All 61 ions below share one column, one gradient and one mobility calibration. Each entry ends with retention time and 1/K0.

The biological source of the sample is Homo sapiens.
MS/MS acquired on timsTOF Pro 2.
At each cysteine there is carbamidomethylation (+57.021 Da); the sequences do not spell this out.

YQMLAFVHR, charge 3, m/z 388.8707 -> 1/K0 0.756, RT 59.2 min
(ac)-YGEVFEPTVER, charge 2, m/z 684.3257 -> 1/K0 0.992, RT 63.5 min
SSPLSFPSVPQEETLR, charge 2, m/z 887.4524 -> 1/K0 1.120, RT 76.0 min
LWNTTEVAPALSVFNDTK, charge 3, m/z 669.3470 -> 1/K0 0.978, RT 89.8 min
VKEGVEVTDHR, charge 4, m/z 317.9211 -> 1/K0 0.695, RT 14.2 min
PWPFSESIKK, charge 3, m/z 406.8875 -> 1/K0 0.750, RT 58.0 min
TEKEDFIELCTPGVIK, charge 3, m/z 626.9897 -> 1/K0 0.902, RT 70.7 min
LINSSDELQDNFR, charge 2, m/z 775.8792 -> 1/K0 1.048, RT 59.0 min
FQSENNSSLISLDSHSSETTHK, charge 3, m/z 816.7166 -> 1/K0 1.025, RT 47.5 min
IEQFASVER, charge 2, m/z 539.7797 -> 1/K0 0.890, RT 44.7 min
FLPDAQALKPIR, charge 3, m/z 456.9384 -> 1/K0 0.851, RT 60.7 min
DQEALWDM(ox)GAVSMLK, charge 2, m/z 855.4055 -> 1/K0 1.079, RT 82.9 min
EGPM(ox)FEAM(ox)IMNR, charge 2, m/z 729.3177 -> 1/K0 1.003, RT 60.3 min
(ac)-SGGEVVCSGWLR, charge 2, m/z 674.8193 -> 1/K0 0.994, RT 74.7 min
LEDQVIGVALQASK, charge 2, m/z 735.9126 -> 1/K0 1.027, RT 70.6 min
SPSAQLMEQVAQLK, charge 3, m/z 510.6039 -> 1/K0 0.811, RT 72.9 min
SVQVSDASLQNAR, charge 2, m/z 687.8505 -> 1/K0 1.006, RT 43.3 min
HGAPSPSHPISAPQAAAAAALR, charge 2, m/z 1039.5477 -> 1/K0 1.218, RT 49.8 min
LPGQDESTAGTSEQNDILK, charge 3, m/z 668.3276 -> 1/K0 0.989, RT 55.7 min
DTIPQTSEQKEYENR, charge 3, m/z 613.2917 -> 1/K0 0.878, RT 35.8 min
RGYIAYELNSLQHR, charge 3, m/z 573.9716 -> 1/K0 0.923, RT 54.5 min
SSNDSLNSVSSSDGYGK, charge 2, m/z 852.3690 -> 1/K0 1.073, RT 40.0 min
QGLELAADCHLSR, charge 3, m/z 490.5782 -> 1/K0 0.839, RT 50.6 min
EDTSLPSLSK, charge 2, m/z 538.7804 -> 1/K0 0.882, RT 49.6 min
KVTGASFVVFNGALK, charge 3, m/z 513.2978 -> 1/K0 0.865, RT 67.0 min
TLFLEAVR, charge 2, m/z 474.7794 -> 1/K0 0.876, RT 65.9 min
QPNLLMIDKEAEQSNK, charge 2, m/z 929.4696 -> 1/K0 1.192, RT 57.6 min
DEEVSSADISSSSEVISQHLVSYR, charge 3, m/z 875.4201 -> 1/K0 1.062, RT 75.5 min
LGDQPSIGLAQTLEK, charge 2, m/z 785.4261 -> 1/K0 1.071, RT 67.7 min
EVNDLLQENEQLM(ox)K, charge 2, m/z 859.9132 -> 1/K0 1.105, RT 60.2 min
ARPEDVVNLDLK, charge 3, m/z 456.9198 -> 1/K0 0.798, RT 58.4 min
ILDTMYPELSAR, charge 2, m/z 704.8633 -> 1/K0 1.019, RT 70.1 min
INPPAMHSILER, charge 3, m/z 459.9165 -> 1/K0 0.822, RT 57.2 min
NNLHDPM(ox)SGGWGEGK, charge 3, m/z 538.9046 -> 1/K0 0.811, RT 35.4 min
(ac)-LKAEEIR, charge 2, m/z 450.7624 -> 1/K0 0.838, RT 53.7 min
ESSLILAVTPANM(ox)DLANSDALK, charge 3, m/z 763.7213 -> 1/K0 0.952, RT 82.8 min
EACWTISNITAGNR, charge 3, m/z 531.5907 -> 1/K0 0.839, RT 65.8 min
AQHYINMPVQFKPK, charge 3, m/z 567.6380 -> 1/K0 0.889, RT 54.7 min
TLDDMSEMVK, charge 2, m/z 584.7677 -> 1/K0 0.916, RT 58.0 min
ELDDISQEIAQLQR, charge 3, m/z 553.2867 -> 1/K0 0.845, RT 80.7 min
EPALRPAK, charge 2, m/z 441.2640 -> 1/K0 0.844, RT 46.0 min
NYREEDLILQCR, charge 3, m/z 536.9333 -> 1/K0 0.851, RT 54.6 min
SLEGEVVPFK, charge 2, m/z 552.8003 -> 1/K0 0.885, RT 62.9 min
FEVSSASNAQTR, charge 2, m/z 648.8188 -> 1/K0 0.961, RT 34.9 min
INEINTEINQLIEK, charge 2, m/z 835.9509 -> 1/K0 1.099, RT 77.8 min
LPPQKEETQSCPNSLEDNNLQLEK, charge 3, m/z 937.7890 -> 1/K0 1.018, RT 54.6 min
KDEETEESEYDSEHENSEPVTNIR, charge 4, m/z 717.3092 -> 1/K0 0.951, RT 42.5 min
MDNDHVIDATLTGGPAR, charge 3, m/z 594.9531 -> 1/K0 0.908, RT 56.6 min
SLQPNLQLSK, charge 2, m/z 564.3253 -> 1/K0 0.957, RT 49.5 min
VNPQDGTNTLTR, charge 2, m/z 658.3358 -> 1/K0 0.970, RT 36.1 min
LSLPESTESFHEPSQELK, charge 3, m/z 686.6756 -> 1/K0 0.908, RT 63.1 min
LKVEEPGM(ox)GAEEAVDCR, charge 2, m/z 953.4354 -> 1/K0 1.143, RT 47.2 min
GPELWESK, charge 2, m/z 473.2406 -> 1/K0 0.817, RT 47.6 min
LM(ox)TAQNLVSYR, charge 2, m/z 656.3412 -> 1/K0 0.971, RT 53.3 min
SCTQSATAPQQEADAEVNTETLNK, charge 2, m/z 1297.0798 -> 1/K0 1.326, RT 51.7 min
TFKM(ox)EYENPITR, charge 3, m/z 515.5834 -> 1/K0 0.822, RT 45.4 min
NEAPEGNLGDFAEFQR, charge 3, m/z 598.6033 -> 1/K0 0.881, RT 69.9 min
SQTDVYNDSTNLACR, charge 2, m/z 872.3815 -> 1/K0 1.093, RT 47.3 min
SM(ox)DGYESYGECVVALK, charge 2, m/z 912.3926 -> 1/K0 1.135, RT 65.1 min
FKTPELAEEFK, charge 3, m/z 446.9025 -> 1/K0 0.815, RT 60.2 min
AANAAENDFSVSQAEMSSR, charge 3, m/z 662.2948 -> 1/K0 0.947, RT 56.0 min